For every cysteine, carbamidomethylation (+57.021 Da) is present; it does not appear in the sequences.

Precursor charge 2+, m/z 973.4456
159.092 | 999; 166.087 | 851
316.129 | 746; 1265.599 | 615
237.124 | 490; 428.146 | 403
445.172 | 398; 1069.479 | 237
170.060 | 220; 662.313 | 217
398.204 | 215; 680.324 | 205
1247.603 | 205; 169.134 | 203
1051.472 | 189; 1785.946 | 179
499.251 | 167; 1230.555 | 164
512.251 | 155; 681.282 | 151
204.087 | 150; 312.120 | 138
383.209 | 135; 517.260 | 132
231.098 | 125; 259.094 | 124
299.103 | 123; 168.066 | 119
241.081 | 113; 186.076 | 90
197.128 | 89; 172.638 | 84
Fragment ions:
mz,ion
166.09,y1+
237.12,y2+
681.28,y5+
517.26,b5+
680.32,b6+
1069.48,b10+
1265.60,b12+
398.20,b4-H2O+
499.25,b5-H2O+
662.31,b6-H2O+
1051.47,b10-H2O+
169.13,int. PV-CO
197.13,int. PV
231.10,int. EE-CO
241.08,int. EE-H2O
259.09,int. EE
316.13,int. WE
383.21,int. PVW
445.17,int. WEE
512.25,int. PVWE
159.09,imm W
Rank 1: ESKATYSTNSPVWEEAF (confidence 0.90)
Mods: none
Chemical formula: C87H124N20O31
Monoisotopic mass: 1944.8741 Da
Precursor mass error: +1.3 ppm
Share of listed intensity explained: 78%
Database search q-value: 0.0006
From protein: Extended synaptotagmin-1 (Esyt1, Q3U7R1)
Residues: 503-519
Stretches of unproven order: E1-T5, S7-S10, P11-V12, W13-E15

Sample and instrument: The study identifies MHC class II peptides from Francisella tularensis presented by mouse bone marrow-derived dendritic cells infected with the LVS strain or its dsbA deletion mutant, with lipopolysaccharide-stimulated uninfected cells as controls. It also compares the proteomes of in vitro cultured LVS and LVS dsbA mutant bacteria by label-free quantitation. Digestion: none; peptides measured without protease treatment. Note that the instrument was Q Exactive.